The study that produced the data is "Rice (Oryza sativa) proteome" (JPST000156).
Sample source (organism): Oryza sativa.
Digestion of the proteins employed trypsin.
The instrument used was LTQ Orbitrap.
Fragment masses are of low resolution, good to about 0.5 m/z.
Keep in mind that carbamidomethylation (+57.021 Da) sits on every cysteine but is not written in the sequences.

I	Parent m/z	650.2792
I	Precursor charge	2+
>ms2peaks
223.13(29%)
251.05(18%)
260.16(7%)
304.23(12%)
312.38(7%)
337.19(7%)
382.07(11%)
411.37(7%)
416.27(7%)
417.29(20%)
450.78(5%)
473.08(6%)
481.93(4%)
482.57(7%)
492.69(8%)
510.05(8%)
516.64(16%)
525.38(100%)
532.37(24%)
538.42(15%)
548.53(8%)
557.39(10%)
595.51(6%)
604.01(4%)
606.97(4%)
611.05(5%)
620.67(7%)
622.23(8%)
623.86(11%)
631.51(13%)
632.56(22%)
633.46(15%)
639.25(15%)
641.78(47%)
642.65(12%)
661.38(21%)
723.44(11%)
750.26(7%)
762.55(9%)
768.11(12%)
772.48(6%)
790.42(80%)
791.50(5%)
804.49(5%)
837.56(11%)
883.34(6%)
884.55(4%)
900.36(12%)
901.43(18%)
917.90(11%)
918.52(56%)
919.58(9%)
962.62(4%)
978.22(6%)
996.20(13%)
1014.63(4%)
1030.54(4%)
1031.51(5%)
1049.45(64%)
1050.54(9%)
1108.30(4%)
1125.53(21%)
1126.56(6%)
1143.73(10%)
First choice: SYMQEEDLER
Certainty: 99%
PTMs: none
Precursor error: -0.8 ppm
Explained intensity: 61%
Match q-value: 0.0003
Order taken from the database: none
Peak labels: 525.38 y8++, 790.42 y6, 1049.45 y8, 918.52 y7, 223.13 a2, 532.37 y4, 661.38 y5, 1125.53 b9, 417.29 y3, 901.43 y7-NH3, 251.05 b2, 639.25 b5, 304.23 y2, 900.36 y7-H2O, 382.07 b3, 919.58 y7 isotope, 1050.54 y8 isotope, 622.23 b5-NH3, 750.26 b6-H2O, 1126.56 b9 isotope, 772.48 y6-H2O, 883.34 b7, 791.50 y6 isotope, 1031.51 y8-H2O, 450.78 y7-H2O++, 606.97 y9++